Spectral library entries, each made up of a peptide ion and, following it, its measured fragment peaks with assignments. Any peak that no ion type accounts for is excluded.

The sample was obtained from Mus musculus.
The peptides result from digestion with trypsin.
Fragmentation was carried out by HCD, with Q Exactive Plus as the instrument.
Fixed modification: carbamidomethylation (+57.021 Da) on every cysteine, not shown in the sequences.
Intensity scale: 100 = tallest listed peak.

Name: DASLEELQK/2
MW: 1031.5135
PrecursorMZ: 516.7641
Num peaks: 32
84.045 6 immonium E-18
84.081 12 immonium K-17
86.097 43 immonium L/I
88.040 9 a1
101.071 7 immonium Q
102.055 3 immonium E
129.102 16 y1-18
130.086 10 y1-17
147.112 16 y1
159.076 100 a2
173.128 32 SL-28 internal
187.071 52 b2
201.123 12 SL internal
215.139 4 LE-28 internal
242.150 7 LQ internal
243.133 6 LE internal
256.092 18 b3-18
257.161 8 y2-18
258.144 15 y2-17
259.092 6 EE internal
274.103 18 b3
275.171 15 y2
354.166 4 LEE-18 internal
369.177 3 b4-18
372.175 9 LEE internal
388.254 16 y3
459.207 10 SLEE internal
499.290 6 y4-18
628.332 9 y5-18
646.339 54 y5
759.425 25 y6
846.454 43 y7
Confidence: almost certain, 99%

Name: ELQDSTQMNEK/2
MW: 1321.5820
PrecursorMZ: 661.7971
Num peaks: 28
101.071 74 immonium Q
102.055 9 a1
129.102 29 y1-18
130.085 13 y1-17
147.112 17 y1
215.138 100 a2
216.096 4 QD-28 internal
225.123 44 b2-18
242.147 10 LQ internal
243.131 13 b2
244.093 28 QD internal
258.142 12 y2-18
276.152 11 y2
353.181 40 b3-18
373.167 11 y3-17
390.197 47 y3
468.211 18 b4-18
521.239 38 y4
531.728 35 y9-18^2
632.273 18 y5-17
649.299 23 y5
750.343 30 y6
819.367 7 y7-18
837.375 37 y7
935.367 12 y8-17
952.402 81 y8
1063.433 29 y9-17
1080.464 19 y9
Confidence: almost certain, 99%

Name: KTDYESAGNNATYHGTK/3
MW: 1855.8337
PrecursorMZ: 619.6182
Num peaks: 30
129.102 100 y1-18
130.086 10 y1-17
136.075 29 immonium Y
147.112 26 y1
195.088 9 HG internal
217.082 8 TD internal
301.130 8 YH internal
305.181 34 y3
345.178 8 b3
380.147 7 TDY internal
389.202 26 y7^2
424.229 8 y4-18
442.240 37 y4
508.241 11 b4
605.303 30 y5
637.284 20 b5
688.340 12 y6-18
706.355 77 y6
724.315 20 b6
759.373 12 y7-18
777.386 39 y7
795.351 17 b7
852.376 31 b8
874.408 9 y8-17
891.431 20 y8
966.419 31 b9
1045.472 13 y10-17
1062.497 14 y10
1080.470 8 b10
1220.573 10 y12
Confidence: almost certain, 99%

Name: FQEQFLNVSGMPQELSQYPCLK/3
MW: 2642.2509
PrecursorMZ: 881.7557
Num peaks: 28
201.123 11 LS internal
226.118 49 PQ internal
260.196 6 y2
276.134 16 b2
355.160 49 PQE internal
420.226 14 y3
468.243 13 PQEL internal
517.279 100 y4
533.236 6 b4
534.236 6 YPCL internal
673.328 18 y11-17^2
680.339 32 y5
681.838 30 y11^2
793.391 7 b6
808.404 7 y6
890.398 6 b7-17
895.435 46 y7
907.428 16 b7
989.473 6 b8-17
1006.499 17 b8
1008.511 23 y8
1119.529 36 y9-18
1137.553 26 y9
1150.562 6 b10
1248.590 11 y21^2
1264.578 6 b11-17
1265.612 7 y10
1362.673 48 y11
Confidence: almost certain, 99%

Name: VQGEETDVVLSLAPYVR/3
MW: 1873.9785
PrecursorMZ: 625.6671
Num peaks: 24
136.075 11 immonium Y
173.128 22 LS-28 internal
175.119 23 y1
183.113 7 LS-18 internal
201.123 18 LS internal
228.134 15 b2
233.128 8 PY-28 internal
261.123 7 PY internal
267.654 13 y4^2
272.159 11 SLA internal
282.181 8 LAP internal
517.275 15 y4-17
534.303 100 y4
605.341 67 y5
718.422 40 y6
741.307 9 b7-18
742.290 10 b7-17
759.315 43 b7
805.456 88 y7
840.374 14 b8-18
858.382 39 b8
918.540 50 y8
957.453 17 b9
1017.609 11 y9
Confidence: almost certain, 99%